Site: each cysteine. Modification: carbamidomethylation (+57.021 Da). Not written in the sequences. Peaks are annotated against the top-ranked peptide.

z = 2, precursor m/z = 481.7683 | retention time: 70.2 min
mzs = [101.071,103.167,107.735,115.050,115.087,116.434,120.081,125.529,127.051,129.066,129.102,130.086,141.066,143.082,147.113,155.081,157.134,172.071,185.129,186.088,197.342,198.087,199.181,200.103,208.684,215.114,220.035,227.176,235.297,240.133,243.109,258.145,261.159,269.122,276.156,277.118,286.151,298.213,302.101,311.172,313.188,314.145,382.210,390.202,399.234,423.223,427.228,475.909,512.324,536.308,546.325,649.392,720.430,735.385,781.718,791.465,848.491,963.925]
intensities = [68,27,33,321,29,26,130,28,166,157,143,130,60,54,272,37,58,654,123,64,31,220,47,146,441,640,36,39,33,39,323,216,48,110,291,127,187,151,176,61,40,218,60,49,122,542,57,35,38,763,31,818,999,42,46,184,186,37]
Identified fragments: 101.071 [int(GA-CO)], 115.050 [b_2+], 115.087 [int(AA-CO)], 120.081 [imm. F], 129.066 [int(GA)], 129.102 [y_1-H2O+], 130.086 [y_1-NH3+], 143.082 [int(AA)], 147.113 [y_1+], 157.134 [int(AL-CO)], 172.071 [b_3+], 185.129 [int(AL)], 186.088 [int(GGA)], 199.181 [int(LL-CO)], 200.103 [int(GAA)], 215.114 [a_4+], 227.176 [int(LL)], 243.109 [b_4+], 258.145 [y_2-H2O+], 261.159 [int(LF)], 276.156 [y_2+], 277.118 [int(FE)], 286.151 [a_5+], 298.213 [int(ALL)], 313.188 [int(GAAL)], 314.145 [b_5+], 390.202 [int(LFE)], 399.234 [a_6+], 423.223 [y_3+], 427.228 [b_6+], 536.308 [y_4+], 649.392 [y_5+], 720.430 [y_6+], 791.465 [y_7+], 848.491 [y_8+]
Ranked matches:
- GGGAALLFEK: 99%
PTMs: none
Monoisotopic mass: 961.5233 Da
Precursor mass error: -1.3 ppm
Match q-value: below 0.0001
Observed mass: 961.522 Da
Order not fixed by the main ion series: none

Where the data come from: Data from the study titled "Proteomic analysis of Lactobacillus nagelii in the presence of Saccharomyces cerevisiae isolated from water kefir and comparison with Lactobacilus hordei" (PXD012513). Recorded for this sample: organism: Liquorilactobacillus hordei; strain: TMW 1.1822; material: whole culture cells; treatment: none (single culture); time: 10 hour; medium: water kefir medium. Proteolysis was carried out with trypsin. Spectra were acquired by HCD fragmentation; the instrument was Q Exactive HF.